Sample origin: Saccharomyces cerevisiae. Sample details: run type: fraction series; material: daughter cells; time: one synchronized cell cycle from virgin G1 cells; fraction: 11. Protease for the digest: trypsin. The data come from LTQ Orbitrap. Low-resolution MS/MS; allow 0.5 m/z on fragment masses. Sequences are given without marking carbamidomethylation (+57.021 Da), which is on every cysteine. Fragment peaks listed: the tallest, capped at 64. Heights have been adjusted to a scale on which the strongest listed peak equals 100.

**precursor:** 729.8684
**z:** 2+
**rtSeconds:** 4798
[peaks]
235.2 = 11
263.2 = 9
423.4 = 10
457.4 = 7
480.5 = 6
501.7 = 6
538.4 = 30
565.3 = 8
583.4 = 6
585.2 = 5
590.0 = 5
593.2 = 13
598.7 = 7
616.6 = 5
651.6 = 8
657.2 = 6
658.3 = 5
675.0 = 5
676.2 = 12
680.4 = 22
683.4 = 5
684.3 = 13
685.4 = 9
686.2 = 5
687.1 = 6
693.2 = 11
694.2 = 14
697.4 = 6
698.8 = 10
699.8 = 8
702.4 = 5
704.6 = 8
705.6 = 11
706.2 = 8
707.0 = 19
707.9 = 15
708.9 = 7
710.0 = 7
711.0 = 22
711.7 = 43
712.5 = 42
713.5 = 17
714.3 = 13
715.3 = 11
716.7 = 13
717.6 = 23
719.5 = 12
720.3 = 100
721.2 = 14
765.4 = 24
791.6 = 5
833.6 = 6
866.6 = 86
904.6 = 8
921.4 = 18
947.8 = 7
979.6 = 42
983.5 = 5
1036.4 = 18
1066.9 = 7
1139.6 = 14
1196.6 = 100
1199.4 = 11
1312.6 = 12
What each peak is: y(3)+ (423.4); y(4)+ (538.4); y(5)+ (651.6); y(6)+ (765.4); y(7)+ (866.6); y(8)+ (979.6); y(9)+ (1139.6); y(10)+ (1196.6); y(10)++ (598.7); y(11)++ (680.4); b(2)+ (263.2); b(5)+ (593.2); b(6)+ (694.2); b(8)+ (921.4); b(9)+ (1036.4); b(10)+ (1199.4); b(11)+ (1312.6); b(8)-NH3+ (904.6); a(2)+ (235.2); a(5)+ (565.3)
Suggested sequence: VYGCITNIDYLK 99%
PTMs: only the fixed ones
Formula: C66H103N15O20S
Calculated monoisotopic mass: 1457.7225 Da
Error: -0.1 ppm
Intensity explained: 45%
Cleavages seen: 11 of 11
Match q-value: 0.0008
Source protein: Urea amidolyase (DUR1,2, P32528)
Residues: 1041-1052
Observed mass: 1457.722 Da
Stretches of unproven order: none